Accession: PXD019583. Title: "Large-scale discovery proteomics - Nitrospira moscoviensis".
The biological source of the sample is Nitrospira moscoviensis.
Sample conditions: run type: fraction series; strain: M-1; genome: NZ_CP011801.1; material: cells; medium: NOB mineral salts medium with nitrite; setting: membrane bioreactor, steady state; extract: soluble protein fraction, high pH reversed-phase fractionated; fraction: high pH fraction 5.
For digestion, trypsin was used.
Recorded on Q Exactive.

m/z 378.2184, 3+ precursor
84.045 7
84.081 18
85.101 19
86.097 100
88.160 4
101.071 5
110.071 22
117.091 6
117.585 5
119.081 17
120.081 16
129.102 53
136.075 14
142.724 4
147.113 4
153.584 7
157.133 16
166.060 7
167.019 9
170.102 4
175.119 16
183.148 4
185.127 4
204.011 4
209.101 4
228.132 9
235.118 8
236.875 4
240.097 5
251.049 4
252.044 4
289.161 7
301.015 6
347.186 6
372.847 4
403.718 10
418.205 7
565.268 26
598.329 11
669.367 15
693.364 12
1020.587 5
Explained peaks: 175.119 -> y_1 +R, 289.161 -> y_3 +GG, 418.205 -> y_4 +E, 565.268 -> y_5 +F, 693.364 -> y_6 +K, 347.186 -> y_6++, 185.127 -> b_2 +IA, 157.133 -> a_2, 228.132 -> AGV internal, 84.045 -> immonium E-H2O, 84.081 -> immonium K-NH3, 86.097 -> immonium L/I, 120.081 -> immonium F
Plausible peptides:
1) IAGVVKFEGGR (99%)
Modified residues: none
Formula: C51H85N15O14
Intensity explained: 48%
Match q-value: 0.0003
Species: Nitrospira moscoviensis
Residues the ladder does not order: I1-A2, G3-V5